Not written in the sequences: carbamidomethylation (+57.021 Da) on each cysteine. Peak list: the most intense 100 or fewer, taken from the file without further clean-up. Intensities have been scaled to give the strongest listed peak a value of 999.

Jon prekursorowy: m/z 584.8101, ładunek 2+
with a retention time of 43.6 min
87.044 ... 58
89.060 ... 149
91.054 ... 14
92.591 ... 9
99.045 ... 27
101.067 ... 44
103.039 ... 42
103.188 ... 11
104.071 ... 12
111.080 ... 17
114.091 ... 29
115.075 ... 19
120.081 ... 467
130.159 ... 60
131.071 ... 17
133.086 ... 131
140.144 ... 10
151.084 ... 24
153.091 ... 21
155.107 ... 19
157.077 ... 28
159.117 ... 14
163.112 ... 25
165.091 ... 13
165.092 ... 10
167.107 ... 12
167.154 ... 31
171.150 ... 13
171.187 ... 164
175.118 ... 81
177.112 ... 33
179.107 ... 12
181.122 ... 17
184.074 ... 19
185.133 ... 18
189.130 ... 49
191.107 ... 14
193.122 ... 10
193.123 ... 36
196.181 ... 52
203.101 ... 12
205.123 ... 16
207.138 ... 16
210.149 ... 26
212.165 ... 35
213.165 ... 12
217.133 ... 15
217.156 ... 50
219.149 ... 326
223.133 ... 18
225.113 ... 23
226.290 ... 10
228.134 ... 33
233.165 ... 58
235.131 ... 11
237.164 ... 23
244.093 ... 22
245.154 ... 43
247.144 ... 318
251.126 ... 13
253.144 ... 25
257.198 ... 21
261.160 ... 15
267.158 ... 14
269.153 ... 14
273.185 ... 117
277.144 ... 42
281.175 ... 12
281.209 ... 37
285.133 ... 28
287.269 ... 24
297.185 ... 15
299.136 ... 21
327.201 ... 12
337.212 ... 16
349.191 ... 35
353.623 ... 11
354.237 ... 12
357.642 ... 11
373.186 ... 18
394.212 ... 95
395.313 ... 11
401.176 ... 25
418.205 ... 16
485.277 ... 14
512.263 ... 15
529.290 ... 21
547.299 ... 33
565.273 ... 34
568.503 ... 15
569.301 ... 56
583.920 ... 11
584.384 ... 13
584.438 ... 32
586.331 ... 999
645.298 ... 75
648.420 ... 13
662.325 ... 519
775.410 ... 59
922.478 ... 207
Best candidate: FVFLPFQRD (prob. 0.99)
Elemental formula: C58H81N13O13
Mass error: -1.7 ppm
Matched intensity: 40%
Bond coverage: 5 of 8
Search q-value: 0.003
Cleavage: one end was not made by the enzyme
Order taken from the database: F1-V2, Q7-D9
Annotation:
immonium F 120.081
a2 219.149
int FL-CO 233.165
b2 247.144
int FL 261.160
int PFQ 373.186
b3 394.212
y3-NH3 401.176
y3 418.205
int PFQR 529.290
y4 565.273
y5-NH3 645.298
y5 662.325
y6 775.410
y7 922.478

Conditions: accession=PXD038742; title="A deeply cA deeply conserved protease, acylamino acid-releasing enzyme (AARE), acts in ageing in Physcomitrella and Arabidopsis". Conditions of this sample: organism: Physcomitrella patens. The proteins were cleaved with trypsin. Instrument = Q Exactive.